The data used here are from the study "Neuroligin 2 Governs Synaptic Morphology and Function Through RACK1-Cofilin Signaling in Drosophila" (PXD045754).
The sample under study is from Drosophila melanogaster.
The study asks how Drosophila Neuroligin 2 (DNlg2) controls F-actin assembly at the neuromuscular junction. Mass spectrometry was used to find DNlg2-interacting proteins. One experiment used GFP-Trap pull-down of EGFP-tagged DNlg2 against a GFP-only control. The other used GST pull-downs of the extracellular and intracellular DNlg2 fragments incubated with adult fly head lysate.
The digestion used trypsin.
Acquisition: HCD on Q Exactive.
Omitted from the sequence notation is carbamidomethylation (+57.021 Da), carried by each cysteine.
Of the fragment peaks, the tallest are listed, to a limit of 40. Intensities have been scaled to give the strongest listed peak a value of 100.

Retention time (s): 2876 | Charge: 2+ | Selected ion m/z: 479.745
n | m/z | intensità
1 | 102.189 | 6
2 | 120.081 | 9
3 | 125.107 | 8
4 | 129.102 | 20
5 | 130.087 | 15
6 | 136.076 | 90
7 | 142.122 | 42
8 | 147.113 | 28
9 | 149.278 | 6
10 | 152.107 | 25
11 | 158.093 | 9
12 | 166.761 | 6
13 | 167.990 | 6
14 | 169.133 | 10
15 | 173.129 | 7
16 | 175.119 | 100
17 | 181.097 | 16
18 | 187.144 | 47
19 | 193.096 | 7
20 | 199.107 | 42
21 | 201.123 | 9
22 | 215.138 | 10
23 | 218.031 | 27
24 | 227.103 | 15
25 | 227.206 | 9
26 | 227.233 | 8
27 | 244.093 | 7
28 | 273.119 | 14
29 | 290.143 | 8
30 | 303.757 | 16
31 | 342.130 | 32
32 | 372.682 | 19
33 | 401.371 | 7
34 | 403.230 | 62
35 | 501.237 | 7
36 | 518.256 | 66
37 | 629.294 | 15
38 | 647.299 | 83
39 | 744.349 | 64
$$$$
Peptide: LTPEDIDR
Confidence in the match: 0.99
Close rivals: none
Mods: none
Theoretical neutral mass: 957.4767 Da
Intensity explained: 62%
Peak assignments: 175.119 y1, 647.299 y5, 518.256 y4, 744.349 y6, 403.230 y3, 187.144 a2, 199.107 int(TP), 342.130 int(PED), 372.682 y6^2, 181.097 int(TP-18), 629.294 y5-18, 227.103 int(PE), 273.119 y2-17, 215.138 b2, 158.093 y1-17, 290.143 y2, 501.237 y4-17